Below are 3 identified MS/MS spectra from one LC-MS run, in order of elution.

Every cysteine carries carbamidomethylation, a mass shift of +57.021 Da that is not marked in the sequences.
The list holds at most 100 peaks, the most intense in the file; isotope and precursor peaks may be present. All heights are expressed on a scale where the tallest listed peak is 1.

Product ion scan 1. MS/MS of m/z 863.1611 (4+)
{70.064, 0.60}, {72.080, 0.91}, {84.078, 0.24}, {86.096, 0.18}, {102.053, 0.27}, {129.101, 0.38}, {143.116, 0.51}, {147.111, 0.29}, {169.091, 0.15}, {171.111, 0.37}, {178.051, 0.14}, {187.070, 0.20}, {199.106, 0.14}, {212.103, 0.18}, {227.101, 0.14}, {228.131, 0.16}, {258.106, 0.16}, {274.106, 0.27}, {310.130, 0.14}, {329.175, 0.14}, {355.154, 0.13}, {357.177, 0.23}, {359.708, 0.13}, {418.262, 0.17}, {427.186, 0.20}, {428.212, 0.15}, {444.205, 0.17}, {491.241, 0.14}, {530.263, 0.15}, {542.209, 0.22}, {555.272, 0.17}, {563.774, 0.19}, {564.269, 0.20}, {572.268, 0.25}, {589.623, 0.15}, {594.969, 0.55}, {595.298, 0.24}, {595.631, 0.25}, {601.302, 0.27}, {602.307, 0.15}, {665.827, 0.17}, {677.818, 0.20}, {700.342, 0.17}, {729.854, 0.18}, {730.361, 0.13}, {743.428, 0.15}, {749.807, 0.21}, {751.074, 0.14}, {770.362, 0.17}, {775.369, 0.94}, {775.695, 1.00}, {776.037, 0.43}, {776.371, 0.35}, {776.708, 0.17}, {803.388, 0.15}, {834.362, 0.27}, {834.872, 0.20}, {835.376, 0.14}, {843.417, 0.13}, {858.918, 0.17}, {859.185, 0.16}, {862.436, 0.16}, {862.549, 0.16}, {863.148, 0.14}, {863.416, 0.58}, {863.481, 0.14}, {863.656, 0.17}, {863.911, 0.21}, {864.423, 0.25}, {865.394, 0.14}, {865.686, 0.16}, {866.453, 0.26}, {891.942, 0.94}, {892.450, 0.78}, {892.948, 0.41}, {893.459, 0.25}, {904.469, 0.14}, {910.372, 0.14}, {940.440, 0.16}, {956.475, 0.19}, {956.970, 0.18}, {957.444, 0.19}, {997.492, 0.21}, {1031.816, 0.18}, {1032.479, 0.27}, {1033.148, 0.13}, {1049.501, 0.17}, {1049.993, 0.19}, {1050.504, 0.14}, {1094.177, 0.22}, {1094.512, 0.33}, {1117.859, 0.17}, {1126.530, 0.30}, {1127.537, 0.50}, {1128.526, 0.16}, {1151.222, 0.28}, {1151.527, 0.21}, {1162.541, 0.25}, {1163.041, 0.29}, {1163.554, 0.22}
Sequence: VAGESQKPAEEPEGEEPNLEAGPEAADGKDASLK
Probability correct: 99%
Mods: none
Calculated mass: 3448.6118 Da
Share of listed intensity explained: 52%
Protein's organism: Sus scrofa
Labelled peaks: 891.942: y18^2, 775.369: y23^3, 72.080: imm(V), 892.450: y18^2 M+1, 70.064: imm(P), 594.969: y18^3, 143.116: a2, 892.948: y18^2 M+2, 129.101: y1-18, 171.111: b2, 1126.530: b11, 147.111: y1, 1163.041: y23^2 M+1, 834.362: b16^2, 601.302: y12^2, 595.631: y18^3 M+2, 572.268: b6, 1162.541: y23^2, 595.298: y18^3 M+1, 357.177: b4, 542.209: PEGEE internal, 997.492: b10, 187.070: GE internal, 956.475: y19^2, 563.774: b11^2, 1049.993: y21^2 M+1, 1031.816: y30^3, 86.096: imm(L/I), 212.103: PN internal, 729.854: y15^2, 956.970: y19^2 M+1, 858.918: parent-17^4, 444.205: b5, 1049.501: y21^2, 418.262: y4, 228.131: b3, 258.106: AGE internal, 428.212: NLEA internal, 904.469: y9, 227.101: EP internal, 1050.504: y21^2 M+2, 199.106: EP-28 internal, 359.708: y7^2, 843.417: y17^2, 730.361: y15^2 M+1

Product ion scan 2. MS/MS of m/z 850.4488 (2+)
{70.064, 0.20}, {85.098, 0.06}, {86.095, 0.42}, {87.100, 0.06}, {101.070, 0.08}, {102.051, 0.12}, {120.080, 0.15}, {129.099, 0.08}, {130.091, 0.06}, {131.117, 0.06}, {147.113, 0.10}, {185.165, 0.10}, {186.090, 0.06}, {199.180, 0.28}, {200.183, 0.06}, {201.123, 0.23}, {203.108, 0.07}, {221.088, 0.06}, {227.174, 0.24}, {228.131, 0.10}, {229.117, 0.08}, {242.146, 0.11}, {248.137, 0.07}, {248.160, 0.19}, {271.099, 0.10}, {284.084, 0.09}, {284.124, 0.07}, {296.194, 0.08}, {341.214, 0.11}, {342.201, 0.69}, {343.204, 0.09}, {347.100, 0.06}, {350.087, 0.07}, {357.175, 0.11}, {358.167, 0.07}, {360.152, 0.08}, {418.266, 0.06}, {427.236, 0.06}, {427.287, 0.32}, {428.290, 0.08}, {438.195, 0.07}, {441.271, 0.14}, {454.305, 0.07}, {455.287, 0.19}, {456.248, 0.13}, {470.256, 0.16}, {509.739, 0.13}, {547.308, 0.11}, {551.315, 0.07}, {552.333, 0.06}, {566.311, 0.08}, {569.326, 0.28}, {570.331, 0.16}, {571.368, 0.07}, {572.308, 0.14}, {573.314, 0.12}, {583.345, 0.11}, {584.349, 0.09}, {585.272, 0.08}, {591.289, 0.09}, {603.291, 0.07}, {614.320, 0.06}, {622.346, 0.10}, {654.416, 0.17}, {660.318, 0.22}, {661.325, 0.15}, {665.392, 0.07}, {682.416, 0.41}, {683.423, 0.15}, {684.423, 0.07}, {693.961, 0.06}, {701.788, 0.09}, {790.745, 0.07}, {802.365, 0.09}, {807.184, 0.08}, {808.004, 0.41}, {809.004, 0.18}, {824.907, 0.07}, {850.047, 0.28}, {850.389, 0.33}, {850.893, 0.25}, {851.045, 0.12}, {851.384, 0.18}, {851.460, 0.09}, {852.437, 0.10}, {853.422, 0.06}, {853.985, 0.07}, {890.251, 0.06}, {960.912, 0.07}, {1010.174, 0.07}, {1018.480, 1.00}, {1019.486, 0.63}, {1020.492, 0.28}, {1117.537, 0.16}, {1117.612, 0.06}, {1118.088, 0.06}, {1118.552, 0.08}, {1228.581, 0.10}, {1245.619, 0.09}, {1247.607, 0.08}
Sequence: LLDIQVPNFPADETK
Probability correct: 99%
Mods: none
Calculated mass: 1698.8829 Da
Share of listed intensity explained: 54%
Labelled peaks: 1018.480: y9, 342.201: b3, 1019.486: y9 M+1, 86.095: imm(L/I), 682.416: b6, 427.287: a4, 1020.492: y9 M+2, 199.180: a2, 227.174: b2, 201.123: LD-28 internal, 660.318: y6, 70.064: imm(P), 455.287: b4, 248.160: y2, 654.416: a6, 1117.537: y10, 470.256: LDIQ internal, 683.423: b6 M+1, 120.080: imm(F), 661.325: y6 M+1, 509.739: y9^2, 357.175: DIQ internal, 583.345: b5, 228.131: QV internal, 1228.581: y11-17, 147.113: y1, 584.349: b5 M+1, 1245.619: y11, 343.204: b3 M+1, 428.290: a4 M+1, 229.117: LD internal, 566.311: b5-17, 101.070: imm(Q), 665.392: b6-17, 684.423: b6 M+2, 284.124: PAD internal, 200.183: a2 M+1

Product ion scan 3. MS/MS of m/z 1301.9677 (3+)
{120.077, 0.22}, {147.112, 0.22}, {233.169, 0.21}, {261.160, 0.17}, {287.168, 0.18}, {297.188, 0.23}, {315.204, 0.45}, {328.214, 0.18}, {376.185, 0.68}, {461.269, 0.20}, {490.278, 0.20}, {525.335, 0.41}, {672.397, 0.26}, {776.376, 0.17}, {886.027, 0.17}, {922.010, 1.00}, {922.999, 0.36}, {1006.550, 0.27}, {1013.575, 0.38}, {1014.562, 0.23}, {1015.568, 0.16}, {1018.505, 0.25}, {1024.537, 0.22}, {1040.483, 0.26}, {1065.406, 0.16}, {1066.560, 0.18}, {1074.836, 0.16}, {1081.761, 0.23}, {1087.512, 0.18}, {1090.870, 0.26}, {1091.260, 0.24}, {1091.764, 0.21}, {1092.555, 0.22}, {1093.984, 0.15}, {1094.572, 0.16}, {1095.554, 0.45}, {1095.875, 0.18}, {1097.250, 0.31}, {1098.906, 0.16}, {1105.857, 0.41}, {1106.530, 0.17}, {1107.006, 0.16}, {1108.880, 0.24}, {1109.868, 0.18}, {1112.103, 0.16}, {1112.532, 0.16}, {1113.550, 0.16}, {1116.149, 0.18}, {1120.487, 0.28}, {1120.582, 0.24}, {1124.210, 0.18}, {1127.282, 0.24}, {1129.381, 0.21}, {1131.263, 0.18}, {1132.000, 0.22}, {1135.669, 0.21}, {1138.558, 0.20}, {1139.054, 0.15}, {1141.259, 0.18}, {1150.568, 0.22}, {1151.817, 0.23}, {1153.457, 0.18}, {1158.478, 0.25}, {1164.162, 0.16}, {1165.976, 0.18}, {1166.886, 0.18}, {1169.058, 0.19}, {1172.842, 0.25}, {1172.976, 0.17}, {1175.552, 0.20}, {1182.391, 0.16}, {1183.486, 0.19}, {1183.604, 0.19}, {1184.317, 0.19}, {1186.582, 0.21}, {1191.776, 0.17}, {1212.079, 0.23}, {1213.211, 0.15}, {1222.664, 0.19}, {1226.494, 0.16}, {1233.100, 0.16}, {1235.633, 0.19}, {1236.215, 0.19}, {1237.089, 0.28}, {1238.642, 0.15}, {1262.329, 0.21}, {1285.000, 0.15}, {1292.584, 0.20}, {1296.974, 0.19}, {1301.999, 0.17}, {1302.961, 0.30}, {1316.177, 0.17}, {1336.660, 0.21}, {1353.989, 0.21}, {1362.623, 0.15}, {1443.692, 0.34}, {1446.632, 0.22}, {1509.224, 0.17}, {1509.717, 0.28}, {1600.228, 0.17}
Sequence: FLDLTDAIEEGTLDAIDHSDFQDTDIPYEVPLPAK
Probability correct: 90%
Mods: none
Calculated mass: 3902.8626 Da
Share of listed intensity explained: 16%
Labelled peaks: 376.185: b3, 315.204: y3, 525.335: y5, 1013.575: y9, 1443.692: y26^2, 1018.505: b9, 1150.568: y20^2, 147.112: y1, 233.169: a2, 1186.582: b11-18, 776.376: b7, 261.160: b2

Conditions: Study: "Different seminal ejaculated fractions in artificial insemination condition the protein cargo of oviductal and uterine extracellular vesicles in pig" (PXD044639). The sample is from Sus scrofa domesticus. Sows were inseminated with one of three cumulative boar ejaculate fractions (F1 sperm-rich fraction; F2 F1 plus intermediate fraction; F3 F2 plus post-sperm-rich fraction) or left non-inseminated as controls, with five sows per group. Six days later, extracellular vesicles were isolated from oviductal and uterine flushings and their protein cargo was profiled. These runs appear to be oviductal samples, with the four groups coded A–D. Experimental condition: strain: Large White x Landrace crossbred sows; time: day 6 after onset of estrus or insemination; method: Agilent 6550 Q-TOF, reversed-phase C18, positive ESI, auto MS/MS. The digestion used trypsin. Fragmentation type: CID.